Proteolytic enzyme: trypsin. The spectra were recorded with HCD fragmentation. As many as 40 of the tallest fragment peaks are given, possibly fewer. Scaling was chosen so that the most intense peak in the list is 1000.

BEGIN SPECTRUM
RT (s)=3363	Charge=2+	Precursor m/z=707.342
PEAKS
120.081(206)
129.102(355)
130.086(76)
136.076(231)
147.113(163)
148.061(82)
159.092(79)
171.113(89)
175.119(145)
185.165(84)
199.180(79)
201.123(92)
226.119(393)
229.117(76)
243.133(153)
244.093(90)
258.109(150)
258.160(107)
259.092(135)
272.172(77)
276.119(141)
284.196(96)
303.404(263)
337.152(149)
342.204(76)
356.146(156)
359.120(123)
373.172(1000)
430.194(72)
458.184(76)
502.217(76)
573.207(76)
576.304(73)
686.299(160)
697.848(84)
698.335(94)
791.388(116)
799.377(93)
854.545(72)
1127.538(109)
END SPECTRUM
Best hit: GGEDVDIIIEPQE 99%
PTMs: none
Chemical formula: C60H96N14O25
Intensity explained: 56%
Bonds covered: 10 of 12
Species: Stylophora pistillata
Precursor neutral mass: 1412.669 Da
Cleavage: one end was not made by the enzyme
Order taken from the database: G1-E3
Ions assigned: 373.172 (y3), 226.119 (internal-PQ), 686.299 (b7), 356.146 (y3-NH3), 243.133 (internal-IE), 258.109 (y2-H2O), 276.119 (y2), 259.092 (y2-NH3), 359.120 (b4), 698.335 (precursor-H2O²⁺), 799.377 (b8), 201.123 (internal-DI-CO), 244.093 (b3), 148.061 (y1), 458.184 (b5), 229.117 (internal-DI), 502.217 (y4), 342.204 (internal-DII), 573.207 (b6), 430.194 (a5)